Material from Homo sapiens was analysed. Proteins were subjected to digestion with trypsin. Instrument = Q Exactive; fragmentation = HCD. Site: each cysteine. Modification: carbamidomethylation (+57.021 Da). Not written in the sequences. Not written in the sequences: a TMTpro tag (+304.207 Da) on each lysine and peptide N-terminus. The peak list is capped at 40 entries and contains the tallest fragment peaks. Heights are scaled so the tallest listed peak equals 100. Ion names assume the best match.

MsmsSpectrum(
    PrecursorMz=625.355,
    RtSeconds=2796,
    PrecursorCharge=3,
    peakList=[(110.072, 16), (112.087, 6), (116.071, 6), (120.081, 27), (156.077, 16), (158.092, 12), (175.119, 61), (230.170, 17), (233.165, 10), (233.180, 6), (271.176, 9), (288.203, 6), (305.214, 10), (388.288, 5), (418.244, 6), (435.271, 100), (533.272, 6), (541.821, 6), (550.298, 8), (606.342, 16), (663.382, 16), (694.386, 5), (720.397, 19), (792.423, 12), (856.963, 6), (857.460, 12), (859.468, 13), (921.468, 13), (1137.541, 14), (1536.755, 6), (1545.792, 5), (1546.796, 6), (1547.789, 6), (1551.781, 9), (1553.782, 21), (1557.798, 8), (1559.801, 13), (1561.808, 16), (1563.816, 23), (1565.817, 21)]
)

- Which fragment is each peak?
  175.119 y1
288.203 y2
435.271 y3
550.298 y4
663.382 y5
792.423 y6
921.468 y7
1137.541 y9
541.821 b4 2+
606.342 b5 2+
720.397 b7 2+
158.092 y1-NH3
271.176 y2-NH3
418.244 y3-NH3
533.272 y4-NH3
112.087 immonium R-NH3
120.081 immonium F
305.214 whole tag

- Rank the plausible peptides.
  {"KSEEEIDFLR": "very strong, 99%"}

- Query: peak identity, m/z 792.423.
  That peak, m/z 792.423, is y6: the last 6 residues (EIDFLR), charge 1+.

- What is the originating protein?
  Eukaryotic translation initiation factor 3 subunit L (EIF3L, Q9Y262), residues 207 to 216.